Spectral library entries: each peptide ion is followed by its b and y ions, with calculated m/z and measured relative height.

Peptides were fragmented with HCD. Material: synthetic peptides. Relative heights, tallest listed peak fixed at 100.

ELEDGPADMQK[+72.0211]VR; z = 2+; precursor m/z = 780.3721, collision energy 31
175.119   100% "y1", 243.134   45% "b2", 274.187   32% "y2", 372.177   14% "b3", 474.303   43% "y3", 487.203   10% "b4", 508.763   43% "y8^2", 537.274   33% "y9^2", 544.225   4% "b5", 594.788   3% "y10^2"
602.362   43% "y4", 641.278   2% "b6", 712.315   2% "b7", 733.403   89% "y5", 848.429   70% "y6", 919.467   36% "y7", 958.382   3% "b9", 1016.519   61% "y8", 1073.541   57% "y9", 1188.568   36% "y10"
1286.557   2% "b11", 1317.610   25% "y11", 1385.625   2% "b12"

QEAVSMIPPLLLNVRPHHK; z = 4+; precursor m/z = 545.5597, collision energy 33
147.113   9% "y1", 258.108   7% "b2", 284.172   9% "y2", 329.146   9% "b3", 428.214   6% "b4", 441.938   11% "y11^3", 474.289   38% "y12^3", 500.794   4% "y8^2", 515.246   7% "b5", 518.283   5% "y4"
557.336   13% "y9^2", 613.878   11% "y10^2", 641.377   2% "y17^3", 646.286   15% "b6", 662.404   59% "y11^2", 674.385   4% "y5", 710.930   100% "y12^2", 759.371   2% "b7", 773.453   3% "y6", 887.496   12% "y7"
1000.580   15% "y8", 1113.664   10% "y9", 1226.748   4% "y10", 1323.801   4% "y11"

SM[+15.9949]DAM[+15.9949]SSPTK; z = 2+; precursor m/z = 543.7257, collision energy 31
147.113   13% "y1", 235.075   27% "b2", 248.160   7% "y2", 345.213   60% "y3", 350.102   27% "b3", 421.139   18% "b4", 432.245   7% "y4", 500.210   11% "y9^2", 519.277   19% "y5", 568.174   1% "b5"
655.206   3% "b6", 666.313   30% "y6", 737.350   28% "y7", 742.238   5% "b7", 852.377   100% "y8"

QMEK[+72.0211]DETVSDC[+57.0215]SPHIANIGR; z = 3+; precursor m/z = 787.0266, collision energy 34
175.119   20% "y1", 232.140   22% "y2", 260.106   20% "b2", 345.224   11% "y3", 389.149   17% "b3", 390.727   20% "y7^2", 439.254   35% "y8^2", 459.267   25% "y4", 482.770   4% "y9^2", 530.305   97% "y5"
589.265   3% "b4", 643.389   54% "y6", 780.448   25% "y7", 877.500   100% "y8", 964.532   33% "y9"

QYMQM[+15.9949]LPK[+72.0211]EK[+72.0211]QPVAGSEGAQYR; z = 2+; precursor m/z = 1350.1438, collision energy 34
175.119   27% "y1", 292.129   18% "b2", 338.182   10% "y2", 423.170   18% "b3", 466.241   8% "y3", 537.278   7% "y4", 594.299   28% "y5", 698.264   7% "b5", 867.396   32% "y8", 938.433   39% "y9"
1134.554   100% "y11", 1262.612   30% "y12", 1462.729   24% "y13", 1591.771   16% "y14", 1791.887   9% "y15", 1888.940   60% "y16", 1889.914   57% "b15"

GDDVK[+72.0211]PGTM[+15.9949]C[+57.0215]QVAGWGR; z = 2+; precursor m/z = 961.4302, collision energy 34
173.056   11% "b2", 175.119   37% "y1", 232.140   40% "y2", 288.083   100% "b3", 387.151   35% "b4", 418.220   11% "y3", 475.241   43% "y4", 546.278   60% "y5", 587.267   18% "b5", 645.347   24% "y6"
773.405   18% "y7"

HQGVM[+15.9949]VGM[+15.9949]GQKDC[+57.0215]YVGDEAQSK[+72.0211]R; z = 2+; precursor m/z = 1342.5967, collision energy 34
175.119   45% "y1", 266.125   100% "b2", 323.146   26% "b3", 375.235   25% "y2", 422.215   49% "b4", 569.250   25% "b5", 790.405   86% "y6", 962.454   75% "y8", 1061.522   28% "y9"